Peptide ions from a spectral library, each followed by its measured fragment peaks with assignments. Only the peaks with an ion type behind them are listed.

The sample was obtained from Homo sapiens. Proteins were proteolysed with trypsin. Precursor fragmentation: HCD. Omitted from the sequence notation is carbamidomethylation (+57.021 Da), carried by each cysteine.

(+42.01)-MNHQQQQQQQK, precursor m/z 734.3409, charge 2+
258.145=32 <y2-NH3>
386.209=30 <y3-NH3>
397.166=37 <a3>
425.165=45 <b3>
514.263=26 <y4-NH3>
553.222=66 <b4>
681.286=55 <b5>
725.353=30 <prec-H2O(2+)>
725.838=100 <prec-NH3(2+)>
809.340=59 <b6>
915.469=36 <y7>
937.400=41 <b7>
1026.510=42 <y8-NH3>
1043.516=26 <y8>
1193.504=31 <b9>
Confidence: 0.99